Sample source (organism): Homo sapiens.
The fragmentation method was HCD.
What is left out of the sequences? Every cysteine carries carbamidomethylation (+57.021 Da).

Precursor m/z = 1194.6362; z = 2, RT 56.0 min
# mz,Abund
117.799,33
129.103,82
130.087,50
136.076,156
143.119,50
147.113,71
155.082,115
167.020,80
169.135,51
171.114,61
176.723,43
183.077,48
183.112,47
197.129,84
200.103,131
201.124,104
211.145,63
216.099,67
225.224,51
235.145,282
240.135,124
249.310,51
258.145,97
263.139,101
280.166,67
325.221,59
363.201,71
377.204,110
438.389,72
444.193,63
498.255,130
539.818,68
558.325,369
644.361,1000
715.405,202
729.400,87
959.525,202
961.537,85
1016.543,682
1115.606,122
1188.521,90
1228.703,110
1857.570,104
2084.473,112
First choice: YVAQNTPVTWLVGPFAPGITEK
Match probability: 90%
Modifications: none
Organism: Homo sapiens
Precursor neutral mass: 2387.258 Da
Order not shown by the fragments: Y1-V2, A3-W10, P14-F15, P17-I19, T20-E21
Marked peaks: y6 at 644.361, y10 at 1016.543, a2 at 235.145, y9 at 959.525, y7 at 715.405, imm(Y) at 136.076, internal AQ at 200.103, internal PGITE at 498.255, y11 at 1115.606, internal GP at 155.082, y3 at 377.204, y12 at 1228.703, internal VT at 201.124, b2 at 263.139, y2-H2O at 258.145, internal PV at 197.129, y1-H2O at 129.103, y1 at 147.113, internal NT at 216.099, internal VA at 171.114, internal PV-CO at 169.135, internal VA-CO at 143.119, y1-NH3 at 130.087, internal VT-H2O at 183.112